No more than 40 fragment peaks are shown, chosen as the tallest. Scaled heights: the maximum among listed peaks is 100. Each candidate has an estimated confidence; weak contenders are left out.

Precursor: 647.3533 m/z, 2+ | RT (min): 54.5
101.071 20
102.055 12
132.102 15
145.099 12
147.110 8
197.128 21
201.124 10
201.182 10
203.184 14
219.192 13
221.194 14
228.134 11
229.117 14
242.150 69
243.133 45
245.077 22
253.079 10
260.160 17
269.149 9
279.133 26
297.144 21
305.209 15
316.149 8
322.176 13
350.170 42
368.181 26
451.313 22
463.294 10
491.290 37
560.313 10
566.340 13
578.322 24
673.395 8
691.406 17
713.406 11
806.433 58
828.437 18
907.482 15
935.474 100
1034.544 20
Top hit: [+304.2054]-WSLDEVQL, probability 0.99
PTMs: an iTRAQ 8-plex tag on the N-terminus
Monoisotopic mass: 1292.6919 Da
Protein: Small ribosomal subunit protein uS7 domain-containing protein (C7M84_023744, A0A423U2Y2)
Measured neutral mass: 1292.692 Da
Order not fixed by the main ion series: none
Annotated peaks:
101.071 20 imm(Q)
102.055 12 imm(E)
132.102 15 y1
145.099 12 unassigned
147.110 8 unassigned
197.128 21 unassigned
201.124 10 internal SL
201.182 10 unassigned
203.184 14 unassigned
219.192 13 unassigned
221.194 14 unassigned
228.134 11 internal VQ
229.117 14 internal LD
242.150 69 y2-H2O
243.133 45 y2-NH3
245.077 22 internal DE
253.079 10 unassigned
260.160 17 y2
269.149 9 unassigned
279.133 26 unassigned
297.144 21 unassigned
305.209 15 cleaved tag
316.149 8 internal SLD
322.176 13 unassigned
350.170 42 unassigned
368.181 26 unassigned
451.313 22 unassigned
463.294 10 a1
491.290 37 b1
560.313 10 b2-H2O
566.340 13 unassigned
578.322 24 b2
673.395 8 b3-H2O
691.406 17 b3
713.406 11 unassigned
806.433 58 b4
828.437 18 unassigned
907.482 15 a5
935.474 100 b5
1034.544 20 b6

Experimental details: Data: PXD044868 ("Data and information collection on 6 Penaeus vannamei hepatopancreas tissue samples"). The sample originates from Penaeus vannamei. enzyme=trypsin. MS/MS acquired on Q Exactive HF.